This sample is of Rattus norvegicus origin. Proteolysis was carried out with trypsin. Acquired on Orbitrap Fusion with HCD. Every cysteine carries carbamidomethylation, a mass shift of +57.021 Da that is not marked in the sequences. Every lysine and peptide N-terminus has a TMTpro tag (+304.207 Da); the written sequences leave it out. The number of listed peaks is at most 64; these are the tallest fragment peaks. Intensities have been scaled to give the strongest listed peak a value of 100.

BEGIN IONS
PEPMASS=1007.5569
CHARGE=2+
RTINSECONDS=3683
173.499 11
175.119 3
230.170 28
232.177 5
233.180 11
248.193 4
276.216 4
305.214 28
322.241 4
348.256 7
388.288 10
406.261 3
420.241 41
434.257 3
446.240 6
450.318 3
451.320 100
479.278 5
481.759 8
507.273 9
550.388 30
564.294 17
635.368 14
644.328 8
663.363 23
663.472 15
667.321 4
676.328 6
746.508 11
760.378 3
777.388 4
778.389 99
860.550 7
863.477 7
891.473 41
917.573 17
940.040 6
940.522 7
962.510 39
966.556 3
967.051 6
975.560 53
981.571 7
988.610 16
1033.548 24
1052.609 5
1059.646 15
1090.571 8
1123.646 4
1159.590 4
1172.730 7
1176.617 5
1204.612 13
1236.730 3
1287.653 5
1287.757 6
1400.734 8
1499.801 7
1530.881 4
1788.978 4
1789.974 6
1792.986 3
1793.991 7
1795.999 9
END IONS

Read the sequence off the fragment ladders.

At charge 2+, a precursor m/z of 1007.5569 gives a neutral mass of 2013.099 Da.

Reading from the C-terminal end, the y series starts at water plus a proton (19.018):
y1 451.320: +432.302 = K(+304.21)
y2 550.388: +99.068 = V
y3 663.472: +113.084 = L/I
y? 981.571: +318.099 = residues left unassigned
y? 1052.609: +71.038 = A
y? 1123.646: +71.037 = A
y? 1236.730: +113.084 = L/I
Difference between MH+ and the last y ion: 777.38 = residues left unassigned

The b-ion series, read from the N-terminus, with a start of 1.007 (one proton):
b1 420.241: +419.234 = D with the terminal +304.21
b2 507.273: +87.032 = S
b3 564.294: +57.021 = G
b4 663.363: +99.069 = V
b5 778.389: +115.026 = D
b6 891.473: +113.084 = L/I
b7 962.510: +71.037 = A
b8 1033.548: +71.038 = A
b9 1090.571: +57.023 = G
b10 1204.612: +114.041 = N

Across the two ladders, b 1204.612 to the complement of y 663.472: 147.03 = M(+15.99)

Sequence matched: DSGVDIAAGNM[+15.9949]LVK (theoretical mass 2013.106 Da). These steps cannot tell L from I.

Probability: 0.99
Identified fragments:
mz,ion
305.21,whole tag
420.24,b1
451.32,y1
479.28,a2
507.27,b2
550.39,y2
564.29,b3
635.37,a4
663.36,b4
663.47,y3
746.51,y4-CH4SO
760.38,b5-H2O
778.39,b5
860.55,y5-CH4SO
863.48,a6
891.47,b6
917.57,y6-CH4SO
962.51,b7
975.56,parent-CH4SO 2+
981.57,y6
988.61,y7-CH4SO
1033.55,b8
1052.61,y7
1059.65,y8-CH4SO
1090.57,b9
1123.65,y8
1172.73,y9-CH4SO
1176.62,a10
1204.61,b10
1236.73,y9
1287.65,b11-CH4SO
1287.76,y10-CH4SO
1400.73,b12-CH4SO
1499.80,b13-CH4SO
1530.88,y13-CH4SO